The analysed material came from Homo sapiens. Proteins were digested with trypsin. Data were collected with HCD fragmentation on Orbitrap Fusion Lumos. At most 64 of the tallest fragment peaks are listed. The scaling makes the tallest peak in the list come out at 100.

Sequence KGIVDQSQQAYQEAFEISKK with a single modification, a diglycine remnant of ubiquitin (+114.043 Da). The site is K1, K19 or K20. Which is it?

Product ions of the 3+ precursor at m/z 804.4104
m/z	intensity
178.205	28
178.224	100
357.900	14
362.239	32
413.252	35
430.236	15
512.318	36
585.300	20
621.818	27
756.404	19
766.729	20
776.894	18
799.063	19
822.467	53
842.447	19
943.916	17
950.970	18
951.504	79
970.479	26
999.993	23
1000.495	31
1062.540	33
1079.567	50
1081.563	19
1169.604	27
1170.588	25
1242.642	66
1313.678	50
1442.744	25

When tested against y7 at 822.467, y8 at 951.504 and y10 at 1242.642, the placement at K1 holds and the placement at K19 does not. ion(s): y7 at 822.467, y8 at 951.504 and y10 at 1242.642 | fits: K1 | does not fit: K20. The site turns out to be K1: K[+114.0429]GIVDQSQQAYQEAFEISKK.

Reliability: high
Peak annotations: 951.50 = y8, 1242.64 = y10, 822.47 = y7, 1313.68 = y11, 1079.57 = y9, 512.32 = b4, 413.25 = b3, 1062.54 = y9-17, 362.24 = y3, 1000.50 = y17^2+ isotope, 621.82 = y10^2+, 1169.60 = b10, 970.48 = b8, 999.99 = y17^2+, 585.30 = b10^2+, 842.45 = b7, 776.89 = y13-17^2+